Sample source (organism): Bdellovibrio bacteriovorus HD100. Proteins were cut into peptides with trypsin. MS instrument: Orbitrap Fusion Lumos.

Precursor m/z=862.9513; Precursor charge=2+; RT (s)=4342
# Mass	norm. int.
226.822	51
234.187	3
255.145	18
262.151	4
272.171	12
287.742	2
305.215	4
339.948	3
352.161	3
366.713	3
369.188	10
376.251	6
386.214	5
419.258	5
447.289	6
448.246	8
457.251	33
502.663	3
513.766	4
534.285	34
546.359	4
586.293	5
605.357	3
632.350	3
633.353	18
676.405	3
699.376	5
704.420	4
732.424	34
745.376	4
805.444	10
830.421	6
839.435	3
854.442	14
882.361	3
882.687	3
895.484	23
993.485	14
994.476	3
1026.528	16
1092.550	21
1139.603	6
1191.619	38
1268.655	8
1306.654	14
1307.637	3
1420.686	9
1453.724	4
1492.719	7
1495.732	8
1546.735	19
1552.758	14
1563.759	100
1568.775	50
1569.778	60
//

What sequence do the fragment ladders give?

A precursor at m/z 862.9513 with charge 2+ means a neutral mass of 1723.888 Da.

The y ions, taken from the C-terminus, build up from water plus a proton (19.018):
y2 272.171: +253.153 = a mass that would fit P + R
y3 386.214: +114.043 = N
y4 457.251: +71.037 = A
y5 586.293: +129.042 = E
y6 699.376: +113.083 = L/I
y7 830.421: +131.045 = M
y8 993.485: +163.064 = Y
y9 1092.550: +99.065 = V
y10 1191.619: +99.069 = V
y11 1306.654: +115.035 = D
From the end of the y ladder to the whole peptide (MH+): 418.24 = N with the terminal +304.21

The b series is read from the N-terminus and starts from a proton (1.007):
b1 419.258: +418.251 = N with the terminal +304.21
b2 534.285: +115.027 = D
b3 633.353: +99.068 = V
b4 732.424: +99.071 = V
b5 895.484: +163.060 = Y
b6 1026.528: +131.044 = M
b7 1139.603: +113.075 = L/I
b8 1268.655: +129.052 = E
b10 1453.724: +185.069 = a mass that would fit A + N, or G + Q
Delta mass, final b ion to full peptide (MH+ minus water): 253.16 = a mass that would fit P + R

Partial sequence: (+304.21)-NDVVYMLEAN(253.153 Da). I and L are not distinguished.

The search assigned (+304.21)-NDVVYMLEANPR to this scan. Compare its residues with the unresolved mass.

PR accounts for the 253.153 gap (calc. 253.154).
The whole peptide comes to 1723.889 Da, against 1723.888 measured.

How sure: confident
Interpreted peaks:
255.145  y2-17
272.171  y2
305.215  cleaved tag
369.188  y3-17
386.214  y3
419.258  b1
457.251  y4
534.285  b2
586.293  y5
605.357  a3
633.353  b3
699.376  y6
732.424  b4
830.421  y7
854.442  precursor-17(2+)
895.484  b5
993.485  y8
1026.528  b6
1092.550  y9
1139.603  b7
1191.619  y10
1268.655  b8
1306.654  y11
1453.724  b10